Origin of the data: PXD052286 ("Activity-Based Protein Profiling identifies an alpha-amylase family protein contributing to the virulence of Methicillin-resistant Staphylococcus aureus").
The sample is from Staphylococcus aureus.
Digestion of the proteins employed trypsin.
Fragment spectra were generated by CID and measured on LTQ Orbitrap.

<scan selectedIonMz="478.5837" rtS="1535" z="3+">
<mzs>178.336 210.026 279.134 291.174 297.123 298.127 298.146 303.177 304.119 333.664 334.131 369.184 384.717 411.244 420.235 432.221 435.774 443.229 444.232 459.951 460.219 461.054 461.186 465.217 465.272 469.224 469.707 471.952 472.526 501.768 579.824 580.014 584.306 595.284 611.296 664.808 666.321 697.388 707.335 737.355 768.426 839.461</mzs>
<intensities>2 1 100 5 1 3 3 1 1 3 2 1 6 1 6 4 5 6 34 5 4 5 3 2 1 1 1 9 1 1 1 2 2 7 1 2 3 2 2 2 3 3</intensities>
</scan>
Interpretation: VINQELAAYEQR
How sure: 90%
Calculated monoisotopic mass: 1432.7310 Da; Error: -1.2 ppm; Intensity explained: 14%; Cleavages seen: 7 of 11; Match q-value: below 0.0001; Protein match: GTPase Obg (obg, Q99TK9); Residues: 260-271; Precursor neutral mass: 1432.729 Da; Stretches of unproven order: V1-I2, N3-E5, Q11-R12
What each peak is: y4^2 (298.146) | y2 (303.177) | y5^2 (333.664) | y6^2 (369.184) | y3 (432.221) | b5 (584.306) | y4 (595.284) | y10^2 (611.296) | y5 (666.321) | b6 (697.388) | y6 (737.355) | b7 (768.426) | b8 (839.461)